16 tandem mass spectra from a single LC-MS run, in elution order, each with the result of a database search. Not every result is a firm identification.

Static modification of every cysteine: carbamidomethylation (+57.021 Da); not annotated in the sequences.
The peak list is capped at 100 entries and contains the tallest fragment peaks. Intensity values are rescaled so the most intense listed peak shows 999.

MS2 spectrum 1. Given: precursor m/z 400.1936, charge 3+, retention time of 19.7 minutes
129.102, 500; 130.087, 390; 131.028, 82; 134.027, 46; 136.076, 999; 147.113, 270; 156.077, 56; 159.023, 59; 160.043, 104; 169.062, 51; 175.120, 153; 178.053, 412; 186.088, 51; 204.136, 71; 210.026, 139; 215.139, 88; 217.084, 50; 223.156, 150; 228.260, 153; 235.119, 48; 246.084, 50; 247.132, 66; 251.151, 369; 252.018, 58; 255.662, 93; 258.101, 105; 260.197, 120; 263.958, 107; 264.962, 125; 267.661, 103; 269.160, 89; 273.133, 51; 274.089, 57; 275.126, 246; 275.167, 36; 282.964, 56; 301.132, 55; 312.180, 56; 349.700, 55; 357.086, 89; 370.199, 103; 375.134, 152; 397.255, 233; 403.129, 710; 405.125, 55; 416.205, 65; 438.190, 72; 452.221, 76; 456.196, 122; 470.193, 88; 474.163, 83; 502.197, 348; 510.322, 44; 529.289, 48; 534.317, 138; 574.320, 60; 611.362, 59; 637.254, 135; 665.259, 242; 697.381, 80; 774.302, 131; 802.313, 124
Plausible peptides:
1) M[+15.9949]GS[-18.0106]EVYHHLK, 0.50
2) M[+15.9949]GSE[-18.0106]VYHHLK, 0.35
The doubt is over which residue is modified.
Annotated peaks (best match): 147.11: y1 +K; 260.20: y2 +L; 397.26: y3 +H; 534.32: y4 +H; 267.66: y4++; 697.38: y5 +Y; 274.09: b3 +M[+15.9949]GS[-18.0106]; 403.13: b4 +E; 502.20: b5 +V; 665.26: b6 +Y; 802.31: b7 +H; 470.19: b8++ +H; 129.10: y1-H2O; 130.09: y1-NH3; 375.13: a4; 223.16: int HL-CO; 247.13: int HH-CO; 251.15: int HL; 273.13: int YH-CO; 275.13: int HH; 301.13: int YH; 438.19: int YHH; 136.08: imm(Y)

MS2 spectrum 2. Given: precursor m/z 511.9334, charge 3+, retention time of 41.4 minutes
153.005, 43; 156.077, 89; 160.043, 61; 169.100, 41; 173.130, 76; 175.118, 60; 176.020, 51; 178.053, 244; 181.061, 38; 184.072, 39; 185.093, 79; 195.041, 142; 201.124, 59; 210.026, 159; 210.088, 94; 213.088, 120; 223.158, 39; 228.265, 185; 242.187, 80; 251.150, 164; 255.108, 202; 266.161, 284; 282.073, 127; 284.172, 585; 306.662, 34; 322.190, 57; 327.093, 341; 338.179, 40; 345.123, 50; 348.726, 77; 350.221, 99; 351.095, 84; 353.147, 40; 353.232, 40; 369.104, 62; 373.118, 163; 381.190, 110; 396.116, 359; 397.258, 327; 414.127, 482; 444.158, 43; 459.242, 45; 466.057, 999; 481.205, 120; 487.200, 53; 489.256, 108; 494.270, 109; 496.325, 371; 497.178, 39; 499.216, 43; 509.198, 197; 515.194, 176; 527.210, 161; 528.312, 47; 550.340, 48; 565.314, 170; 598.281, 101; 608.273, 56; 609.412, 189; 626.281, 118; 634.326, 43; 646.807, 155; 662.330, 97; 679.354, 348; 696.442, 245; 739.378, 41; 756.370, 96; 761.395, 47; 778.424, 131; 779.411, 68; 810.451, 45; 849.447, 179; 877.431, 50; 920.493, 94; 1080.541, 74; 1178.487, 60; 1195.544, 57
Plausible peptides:
1) LKPDCAAVNAID[-18.0106]HK, 0.90
Annotated peaks: 284.17: y2 +HK; 381.19: y3 +D[-18.0106]; 494.27: y4 +I; 565.31: y5 +A; 679.35: y6 +N; 778.42: y7 +V; 849.45: y8 +A; 920.49: y9 +A; 1080.54: y10 +C; 1195.54: y11 +D; 598.28: y11++; 646.81: y12++ +P; 242.19: b2 +LK; 756.37: b7; 266.16: y2-H2O; 662.33: y6-NH3; 761.40: y7-NH3; 373.12: int PDC; 444.16: int PDCA; 515.19: int PDCAA

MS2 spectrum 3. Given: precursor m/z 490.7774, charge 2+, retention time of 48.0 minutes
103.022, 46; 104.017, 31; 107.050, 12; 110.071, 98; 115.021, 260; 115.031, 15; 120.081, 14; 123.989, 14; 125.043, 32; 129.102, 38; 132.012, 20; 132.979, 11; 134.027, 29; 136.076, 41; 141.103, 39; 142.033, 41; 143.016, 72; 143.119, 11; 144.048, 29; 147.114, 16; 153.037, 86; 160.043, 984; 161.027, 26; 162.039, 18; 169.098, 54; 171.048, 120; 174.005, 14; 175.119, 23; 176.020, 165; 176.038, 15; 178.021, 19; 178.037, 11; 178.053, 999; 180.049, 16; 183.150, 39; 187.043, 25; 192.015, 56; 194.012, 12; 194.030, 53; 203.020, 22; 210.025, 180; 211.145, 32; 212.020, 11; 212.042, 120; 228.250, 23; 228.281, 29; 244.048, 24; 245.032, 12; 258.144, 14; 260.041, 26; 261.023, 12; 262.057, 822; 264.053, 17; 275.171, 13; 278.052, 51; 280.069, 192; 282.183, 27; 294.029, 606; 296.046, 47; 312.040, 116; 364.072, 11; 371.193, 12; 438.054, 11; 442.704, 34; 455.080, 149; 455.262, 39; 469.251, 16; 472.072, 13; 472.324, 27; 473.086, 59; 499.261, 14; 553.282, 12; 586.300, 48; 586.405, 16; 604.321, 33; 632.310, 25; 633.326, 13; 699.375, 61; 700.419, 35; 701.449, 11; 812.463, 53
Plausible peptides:
1) APLLSSHQK, 0.85
Annotated peaks: 147.11: y1 +K; 275.17: y2 +Q; 499.26: y4 +SH; 586.30: y5 +S; 699.38: y6 +L; 812.46: y7 +L; 455.26: y8++ +P; 169.10: b2 +AP; 282.18: b3 +L; 129.10: y1-H2O; 258.14: y2-NH3; 141.10: a2; 110.07: imm(H)

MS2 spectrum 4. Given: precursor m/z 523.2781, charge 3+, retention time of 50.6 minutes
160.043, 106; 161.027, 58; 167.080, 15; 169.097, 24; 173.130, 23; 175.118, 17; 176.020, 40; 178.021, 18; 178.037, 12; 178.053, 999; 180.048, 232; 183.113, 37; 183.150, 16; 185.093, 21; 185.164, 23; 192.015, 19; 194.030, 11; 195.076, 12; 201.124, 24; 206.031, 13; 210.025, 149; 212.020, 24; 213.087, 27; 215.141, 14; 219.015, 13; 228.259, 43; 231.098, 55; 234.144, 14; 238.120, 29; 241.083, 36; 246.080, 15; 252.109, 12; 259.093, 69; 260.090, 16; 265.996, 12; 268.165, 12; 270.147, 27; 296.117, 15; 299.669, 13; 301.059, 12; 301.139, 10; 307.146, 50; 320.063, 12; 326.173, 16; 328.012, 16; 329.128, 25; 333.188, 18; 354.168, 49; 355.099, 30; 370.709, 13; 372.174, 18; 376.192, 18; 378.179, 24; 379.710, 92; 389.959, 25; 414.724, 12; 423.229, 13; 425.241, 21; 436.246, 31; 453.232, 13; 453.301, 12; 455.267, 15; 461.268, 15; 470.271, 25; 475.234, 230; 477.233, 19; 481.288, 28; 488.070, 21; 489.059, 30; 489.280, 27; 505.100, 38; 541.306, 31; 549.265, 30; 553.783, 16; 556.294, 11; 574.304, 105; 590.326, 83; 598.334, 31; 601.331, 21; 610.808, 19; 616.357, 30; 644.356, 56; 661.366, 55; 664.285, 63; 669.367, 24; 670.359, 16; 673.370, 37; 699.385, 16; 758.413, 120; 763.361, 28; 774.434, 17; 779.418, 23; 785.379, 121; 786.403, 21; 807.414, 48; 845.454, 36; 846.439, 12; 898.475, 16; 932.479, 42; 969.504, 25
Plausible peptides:
1) RIEAAEDIAHNLSK selected as M+1, 0.75
Annotated peaks: 234.14: y2 +SK; 461.27: y4 +NL; 598.33: y5 +H; 299.67: y5++; 669.37: y6 +A; 470.27: b4; 541.31: b5 +A; 670.36: b6 +E; 785.38: b7 +D; 898.48: b8 +I; 969.50: b9 +A; 553.78: b10++ +H; 610.81: b11++ +N

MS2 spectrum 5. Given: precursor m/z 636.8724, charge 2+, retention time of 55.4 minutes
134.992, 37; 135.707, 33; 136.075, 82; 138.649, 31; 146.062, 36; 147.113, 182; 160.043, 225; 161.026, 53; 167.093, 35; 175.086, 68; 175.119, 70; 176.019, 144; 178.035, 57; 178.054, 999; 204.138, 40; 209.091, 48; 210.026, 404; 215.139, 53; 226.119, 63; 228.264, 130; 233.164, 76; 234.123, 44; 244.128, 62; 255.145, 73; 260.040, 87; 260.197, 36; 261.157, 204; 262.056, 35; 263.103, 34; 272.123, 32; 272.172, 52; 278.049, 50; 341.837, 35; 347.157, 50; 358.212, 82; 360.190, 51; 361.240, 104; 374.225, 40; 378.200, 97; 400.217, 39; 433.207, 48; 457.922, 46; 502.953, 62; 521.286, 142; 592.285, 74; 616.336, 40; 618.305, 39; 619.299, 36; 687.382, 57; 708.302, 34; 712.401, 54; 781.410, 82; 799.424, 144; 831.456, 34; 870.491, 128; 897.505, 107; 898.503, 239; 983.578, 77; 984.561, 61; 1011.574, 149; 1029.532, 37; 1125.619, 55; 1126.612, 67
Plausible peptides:
1) LRDEVVSVLNK selected as M+1, 0.98
Annotated peaks: 147.11: y1 +K; 261.16: y2 +N; 712.40: b6; 799.42: b7 +S; 400.22: b7++; 898.50: b8 +V; 1011.57: b9 +L; 1125.62: b10 +N; 244.13: y2-NH3; 870.49: y8-NH3; 781.41: b7-H2O

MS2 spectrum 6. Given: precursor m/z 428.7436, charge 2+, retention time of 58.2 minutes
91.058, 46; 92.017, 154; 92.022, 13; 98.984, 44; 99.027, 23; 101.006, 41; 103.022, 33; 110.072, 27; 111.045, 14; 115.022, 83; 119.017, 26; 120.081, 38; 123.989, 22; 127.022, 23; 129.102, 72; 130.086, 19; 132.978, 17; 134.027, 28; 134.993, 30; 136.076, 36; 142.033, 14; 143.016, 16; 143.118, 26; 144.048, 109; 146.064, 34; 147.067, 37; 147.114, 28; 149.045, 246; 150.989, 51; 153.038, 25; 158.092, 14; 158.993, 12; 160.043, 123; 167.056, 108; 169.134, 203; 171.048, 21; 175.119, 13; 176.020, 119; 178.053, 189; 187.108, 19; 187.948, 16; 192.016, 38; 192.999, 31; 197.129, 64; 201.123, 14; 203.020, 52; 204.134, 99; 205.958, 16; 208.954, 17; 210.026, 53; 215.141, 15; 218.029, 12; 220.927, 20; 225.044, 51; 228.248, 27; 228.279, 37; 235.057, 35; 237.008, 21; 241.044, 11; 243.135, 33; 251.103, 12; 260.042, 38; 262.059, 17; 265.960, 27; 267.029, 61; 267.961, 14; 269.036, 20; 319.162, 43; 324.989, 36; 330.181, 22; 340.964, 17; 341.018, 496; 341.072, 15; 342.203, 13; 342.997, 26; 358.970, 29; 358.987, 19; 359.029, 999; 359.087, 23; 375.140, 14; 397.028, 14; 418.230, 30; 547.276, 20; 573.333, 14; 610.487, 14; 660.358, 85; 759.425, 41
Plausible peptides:
1) PVLEVDGK, 0.90
Annotated peaks: 147.11: y1 +K; 204.13: y2 +G; 319.16: y3 +D; 418.23: y4 +V; 547.28: y5 +E; 660.36: y6 +L; 759.43: y7 +V; 197.13: b2 +PV; 129.10: y1-H2O; 130.09: y1-NH3; 187.11: y2-NH3; 169.13: a2

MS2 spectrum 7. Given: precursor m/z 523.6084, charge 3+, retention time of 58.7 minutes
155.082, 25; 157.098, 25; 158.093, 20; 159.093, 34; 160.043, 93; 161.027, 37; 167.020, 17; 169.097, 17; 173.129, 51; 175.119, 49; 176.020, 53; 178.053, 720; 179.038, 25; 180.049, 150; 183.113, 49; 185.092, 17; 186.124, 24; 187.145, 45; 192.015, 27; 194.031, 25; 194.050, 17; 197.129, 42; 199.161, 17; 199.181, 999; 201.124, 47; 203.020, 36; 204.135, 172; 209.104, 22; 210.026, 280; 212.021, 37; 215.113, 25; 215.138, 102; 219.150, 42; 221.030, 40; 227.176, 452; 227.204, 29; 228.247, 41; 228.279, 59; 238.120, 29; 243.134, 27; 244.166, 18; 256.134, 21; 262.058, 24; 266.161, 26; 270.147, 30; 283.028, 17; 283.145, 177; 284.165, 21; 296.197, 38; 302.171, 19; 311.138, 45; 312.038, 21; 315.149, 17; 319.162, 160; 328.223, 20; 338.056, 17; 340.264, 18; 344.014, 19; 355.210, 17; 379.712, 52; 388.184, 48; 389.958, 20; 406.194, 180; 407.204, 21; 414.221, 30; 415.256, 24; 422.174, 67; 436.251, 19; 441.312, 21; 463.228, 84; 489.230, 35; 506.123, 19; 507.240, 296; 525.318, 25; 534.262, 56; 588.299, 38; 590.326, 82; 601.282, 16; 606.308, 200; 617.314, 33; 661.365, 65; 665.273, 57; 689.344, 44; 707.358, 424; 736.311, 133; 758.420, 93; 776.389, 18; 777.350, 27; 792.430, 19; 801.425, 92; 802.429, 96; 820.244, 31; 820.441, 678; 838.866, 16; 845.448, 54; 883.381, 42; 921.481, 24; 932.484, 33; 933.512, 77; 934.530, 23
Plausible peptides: no peptide assigned

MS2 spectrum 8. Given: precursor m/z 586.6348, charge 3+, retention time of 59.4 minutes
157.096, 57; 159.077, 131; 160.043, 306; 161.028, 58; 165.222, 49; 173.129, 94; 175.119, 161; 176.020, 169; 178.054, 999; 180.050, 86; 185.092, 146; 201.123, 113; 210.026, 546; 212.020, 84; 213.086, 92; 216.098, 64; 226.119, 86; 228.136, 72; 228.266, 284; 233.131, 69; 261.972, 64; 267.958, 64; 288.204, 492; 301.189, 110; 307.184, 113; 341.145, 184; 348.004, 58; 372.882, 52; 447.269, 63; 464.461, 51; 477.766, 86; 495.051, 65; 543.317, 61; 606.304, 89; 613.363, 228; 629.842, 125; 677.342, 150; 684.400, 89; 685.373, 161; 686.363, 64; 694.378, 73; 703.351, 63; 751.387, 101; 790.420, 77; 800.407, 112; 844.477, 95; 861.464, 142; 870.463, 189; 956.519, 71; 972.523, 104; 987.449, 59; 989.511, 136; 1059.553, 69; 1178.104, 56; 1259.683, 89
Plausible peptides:
1) ASPDQPYKGEAPLDLR selected as M+1, 0.99
Annotated peaks: 175.12: y1 +R; 288.20: y2 +L; 613.36: y5 +PLD; 307.18: y5++; 684.40: y6 +A; 870.46: y8 +GE; 629.84: y11++ +PYK; 751.39: y13++ +DQ; 159.08: b2 +AS; 228.14: a3; 341.15: int PDQ

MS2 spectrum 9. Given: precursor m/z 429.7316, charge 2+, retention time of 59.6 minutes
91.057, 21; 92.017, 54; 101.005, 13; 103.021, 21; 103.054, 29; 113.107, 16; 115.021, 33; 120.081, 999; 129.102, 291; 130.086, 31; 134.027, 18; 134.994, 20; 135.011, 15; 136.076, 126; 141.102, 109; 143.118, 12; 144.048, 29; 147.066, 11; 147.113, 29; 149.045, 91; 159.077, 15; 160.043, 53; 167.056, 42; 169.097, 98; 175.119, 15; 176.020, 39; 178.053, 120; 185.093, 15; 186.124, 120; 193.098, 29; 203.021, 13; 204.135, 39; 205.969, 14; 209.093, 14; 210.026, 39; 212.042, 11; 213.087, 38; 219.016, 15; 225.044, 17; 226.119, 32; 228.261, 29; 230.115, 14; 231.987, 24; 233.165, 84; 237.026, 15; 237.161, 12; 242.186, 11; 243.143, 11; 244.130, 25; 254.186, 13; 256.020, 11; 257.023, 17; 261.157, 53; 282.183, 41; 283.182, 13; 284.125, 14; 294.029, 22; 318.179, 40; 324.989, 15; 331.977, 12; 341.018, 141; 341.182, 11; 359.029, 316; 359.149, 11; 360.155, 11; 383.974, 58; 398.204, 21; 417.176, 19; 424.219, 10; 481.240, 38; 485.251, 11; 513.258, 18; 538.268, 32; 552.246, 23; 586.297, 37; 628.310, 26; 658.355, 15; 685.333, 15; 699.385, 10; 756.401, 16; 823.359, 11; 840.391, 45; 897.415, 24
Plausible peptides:
1) TGLTFYR selected as M+1, 0.60
Annotated peaks: 175.12: y1 +R; 485.25: y3 +FY; 586.30: y4 +T; 699.39: y5 +L; 756.40: y6 +G; 159.08: b2 +TG; 120.08: imm(F); 136.08: imm(Y)

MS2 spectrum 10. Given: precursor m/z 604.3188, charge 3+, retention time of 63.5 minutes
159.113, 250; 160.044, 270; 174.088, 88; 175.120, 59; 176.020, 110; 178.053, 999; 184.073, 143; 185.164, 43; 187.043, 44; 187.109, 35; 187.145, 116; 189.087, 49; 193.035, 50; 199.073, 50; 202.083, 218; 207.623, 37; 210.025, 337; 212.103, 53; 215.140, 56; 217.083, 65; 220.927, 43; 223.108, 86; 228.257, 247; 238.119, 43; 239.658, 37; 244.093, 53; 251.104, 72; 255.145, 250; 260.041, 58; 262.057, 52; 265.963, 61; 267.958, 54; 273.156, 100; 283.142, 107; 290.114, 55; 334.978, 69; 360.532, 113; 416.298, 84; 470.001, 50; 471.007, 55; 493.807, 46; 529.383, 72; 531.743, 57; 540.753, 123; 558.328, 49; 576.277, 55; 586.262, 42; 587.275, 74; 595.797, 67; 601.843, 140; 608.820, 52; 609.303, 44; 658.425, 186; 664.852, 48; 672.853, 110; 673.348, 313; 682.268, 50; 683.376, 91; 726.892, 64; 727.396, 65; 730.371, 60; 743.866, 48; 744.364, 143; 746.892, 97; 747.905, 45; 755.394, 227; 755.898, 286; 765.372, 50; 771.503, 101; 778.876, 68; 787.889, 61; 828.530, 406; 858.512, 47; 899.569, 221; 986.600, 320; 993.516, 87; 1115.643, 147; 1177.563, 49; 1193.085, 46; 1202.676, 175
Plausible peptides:
1) GGSVGSYSESAGIEIIRK selected as M+1, 0.99
Annotated peaks: 416.30: y3 +IRK; 529.38: y4 +I; 658.43: y5 +E; 771.50: y6 +I; 828.53: y7 +G; 899.57: y8 +A; 986.60: y9 +S; 493.81: y9++; 1115.64: y10 +E; 558.33: y10++; 1202.68: y11 +S; 601.84: y11++; 683.38: y12++ +Y; 726.89: y13++ +S; 755.39: y14++ +G; 202.08: b3 +GGS; 746.89: y14-NH3++; 184.07: b3-H2O; 283.14: b4-H2O; 174.09: a3; 727.40: y13++ isotope; 755.90: y14++ isotope

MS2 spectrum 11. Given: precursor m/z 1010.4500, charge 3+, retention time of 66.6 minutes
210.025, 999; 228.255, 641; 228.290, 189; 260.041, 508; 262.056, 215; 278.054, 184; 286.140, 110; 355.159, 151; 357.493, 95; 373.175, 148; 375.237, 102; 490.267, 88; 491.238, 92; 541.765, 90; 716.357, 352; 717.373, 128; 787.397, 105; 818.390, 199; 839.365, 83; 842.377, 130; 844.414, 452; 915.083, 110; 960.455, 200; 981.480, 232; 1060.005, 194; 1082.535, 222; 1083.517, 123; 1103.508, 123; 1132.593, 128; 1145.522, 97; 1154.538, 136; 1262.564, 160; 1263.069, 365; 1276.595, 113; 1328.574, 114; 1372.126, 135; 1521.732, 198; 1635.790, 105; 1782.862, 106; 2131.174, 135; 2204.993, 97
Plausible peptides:
1) GDLSMGCTSAGAHFNPENVTHGAPEDTVR selected as M+2, 0.99
Annotated peaks: 375.24: y3 +TVR; 490.27: y4 +D; 716.36: y6 +PE; 787.40: y7 +A; 844.41: y8 +G; 981.48: y9 +H; 491.24: y9++; 1082.54: y10 +T; 541.77: y10++; 1521.73: y14; 1635.79: y15 +N; 818.39: y15++; 1782.86: y16 +F; 960.46: y17++ +H; 1060.01: y20++ +AGA; 1103.51: y21++ +S; 1262.56: y24++ +GCT; 286.14: b3 +GDL; 373.18: b4 +S; 1145.52: y22-NH3++; 355.16: b4-H2O; 1263.07: y24++ isotope

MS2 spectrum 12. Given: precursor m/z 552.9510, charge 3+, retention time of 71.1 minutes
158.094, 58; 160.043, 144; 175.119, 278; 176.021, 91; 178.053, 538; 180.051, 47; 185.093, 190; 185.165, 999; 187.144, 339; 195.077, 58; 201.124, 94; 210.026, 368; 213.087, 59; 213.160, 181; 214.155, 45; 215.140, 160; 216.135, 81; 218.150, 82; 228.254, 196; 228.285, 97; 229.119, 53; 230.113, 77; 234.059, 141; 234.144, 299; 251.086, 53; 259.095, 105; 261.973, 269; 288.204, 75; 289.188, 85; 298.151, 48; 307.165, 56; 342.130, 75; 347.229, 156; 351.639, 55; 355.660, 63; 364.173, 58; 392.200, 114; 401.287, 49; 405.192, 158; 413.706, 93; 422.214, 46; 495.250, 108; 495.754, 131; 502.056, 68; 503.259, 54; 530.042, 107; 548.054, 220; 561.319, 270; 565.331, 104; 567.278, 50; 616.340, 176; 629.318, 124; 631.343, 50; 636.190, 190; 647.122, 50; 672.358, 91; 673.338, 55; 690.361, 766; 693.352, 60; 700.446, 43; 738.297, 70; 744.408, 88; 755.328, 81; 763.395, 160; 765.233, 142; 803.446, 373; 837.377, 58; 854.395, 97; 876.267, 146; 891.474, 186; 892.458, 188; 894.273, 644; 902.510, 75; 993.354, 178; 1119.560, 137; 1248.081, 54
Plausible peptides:
1) TQK[+43.0058]HGCVIECLLR, 0.85
Annotated peaks: 175.12: y1 +R; 288.20: y2 +L; 401.29: y3 +L; 561.32: y4 +C; 690.36: y5 +E; 803.45: y6 +I; 902.51: y7 +V; 1119.56: y9 +GC; 230.11: b2 +TQ; 298.15: b5++ +K[+43.0058]HG; 755.33: b6 +C; 854.40: b7 +V; 158.09: y1-NH3; 672.36: y5-H2O; 673.34: y5-NH3; 213.09: b2-NH3; 738.30: b6-NH3; 837.38: b7-NH3

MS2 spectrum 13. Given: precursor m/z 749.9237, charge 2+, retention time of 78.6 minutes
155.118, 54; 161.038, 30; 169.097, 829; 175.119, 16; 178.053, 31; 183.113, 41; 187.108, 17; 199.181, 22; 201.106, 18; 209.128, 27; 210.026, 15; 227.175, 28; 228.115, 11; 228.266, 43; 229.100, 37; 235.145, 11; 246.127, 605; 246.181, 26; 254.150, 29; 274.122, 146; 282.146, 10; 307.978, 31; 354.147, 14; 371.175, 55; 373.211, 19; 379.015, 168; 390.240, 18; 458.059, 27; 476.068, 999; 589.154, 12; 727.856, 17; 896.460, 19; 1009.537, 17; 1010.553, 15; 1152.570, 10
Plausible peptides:
1) LLYVIGIHTDPEK selected as M+1, 0.55
Annotated peaks: 373.21: y3 +PEK; 896.46: y8; 1009.54: y9 +I; 227.18: b2 +LL; 390.24: b3 +Y; 199.18: a2

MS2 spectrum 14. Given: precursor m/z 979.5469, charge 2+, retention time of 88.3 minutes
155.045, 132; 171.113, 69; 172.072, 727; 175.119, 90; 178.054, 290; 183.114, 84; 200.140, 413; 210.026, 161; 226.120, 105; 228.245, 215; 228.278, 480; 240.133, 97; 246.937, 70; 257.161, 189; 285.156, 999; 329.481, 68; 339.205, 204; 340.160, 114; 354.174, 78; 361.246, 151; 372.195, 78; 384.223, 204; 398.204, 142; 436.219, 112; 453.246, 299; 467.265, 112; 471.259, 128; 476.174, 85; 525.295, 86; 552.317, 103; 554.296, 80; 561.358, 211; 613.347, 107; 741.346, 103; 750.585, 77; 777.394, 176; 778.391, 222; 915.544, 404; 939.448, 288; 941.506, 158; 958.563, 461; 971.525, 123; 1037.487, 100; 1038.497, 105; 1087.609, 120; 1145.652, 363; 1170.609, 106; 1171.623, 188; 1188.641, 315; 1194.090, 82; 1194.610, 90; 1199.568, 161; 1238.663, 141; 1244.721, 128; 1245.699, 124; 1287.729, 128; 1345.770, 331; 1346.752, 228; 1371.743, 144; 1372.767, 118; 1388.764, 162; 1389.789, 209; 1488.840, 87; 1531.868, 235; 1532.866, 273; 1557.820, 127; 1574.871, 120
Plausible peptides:
1) GNLVSVTVTEPK[+43.0058]ESITLK, 0.90
Annotated peaks: 361.25: y3 +TLK; 561.36: y5 +SI; 958.56: y8 +PK[+43.0058]E; 1087.61: y9 +E; 1188.64: y10 +T; 1287.73: y11 +V; 1388.76: y12 +T; 1574.87: y14 +SV; 172.07: b2 +GN; 285.16: b3 +L; 384.22: b4 +V; 471.26: b5 +S; 1171.62: y10-NH3; 1371.74: y12-NH3; 1557.82: y14-NH3; 155.05: b2-NH3; 453.25: b5-H2O; 552.32: b6-H2O; 257.16: a3; 398.20: int EPK[+43.0058]

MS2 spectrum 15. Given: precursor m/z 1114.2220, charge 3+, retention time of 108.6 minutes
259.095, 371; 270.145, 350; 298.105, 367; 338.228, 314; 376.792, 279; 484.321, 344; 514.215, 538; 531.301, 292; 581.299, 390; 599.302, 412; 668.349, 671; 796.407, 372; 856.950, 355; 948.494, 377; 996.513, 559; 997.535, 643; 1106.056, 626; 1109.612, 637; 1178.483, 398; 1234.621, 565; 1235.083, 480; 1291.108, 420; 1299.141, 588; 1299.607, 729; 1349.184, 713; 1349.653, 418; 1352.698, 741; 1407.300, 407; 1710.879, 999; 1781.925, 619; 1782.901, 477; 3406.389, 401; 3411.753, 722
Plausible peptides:
1) LSSENLVEEEGEEIAGSTIQDLSLQHNELR selected as M+1, 0.85
Annotated peaks: 668.35: y5; 796.41: y6 +Q; 996.51: y8 +SL; 1109.61: y9 +L; 1352.70: y11 +QD; 1710.88: y15; 1781.93: y16 +A; 1234.62: y22++; 1299.14: y23++ +E; 270.15: b3-H2O; 514.22: b5-NH3; 259.10: int EE

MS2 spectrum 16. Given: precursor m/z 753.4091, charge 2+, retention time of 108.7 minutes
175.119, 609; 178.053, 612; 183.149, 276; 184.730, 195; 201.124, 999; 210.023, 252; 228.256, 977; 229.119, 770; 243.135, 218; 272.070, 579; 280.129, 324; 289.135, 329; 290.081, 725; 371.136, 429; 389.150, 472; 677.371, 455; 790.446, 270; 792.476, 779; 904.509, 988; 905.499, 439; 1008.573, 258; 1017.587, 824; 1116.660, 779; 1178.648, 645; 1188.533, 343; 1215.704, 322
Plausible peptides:
1) ECVVLNLFNQLR selected as M+1, 0.90
Annotated peaks: 175.12: y1 +R; 677.37: y5; 790.45: y6 +L; 904.51: y7 +N; 1017.59: y8 +L; 1116.66: y9 +V; 1215.70: y10 +V; 290.08: b2 +EC; 389.15: b3 +V; 272.07: b2-H2O; 371.14: b3-H2O

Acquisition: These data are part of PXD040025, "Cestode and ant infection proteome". The sample was obtained from Temnothorax nylanderi. Haemolymph in ammonium bicarbonate, reduced (DTT), alkylated (iodoacetamide), LysC/trypsin digested, C18 StageTip; nanoLC 50 cm C18, 90 min gradient, Orbitrap Exploris 480 Top20 DDA with HCD. Protease for the digest: trypsin. Fragmentation | HCD.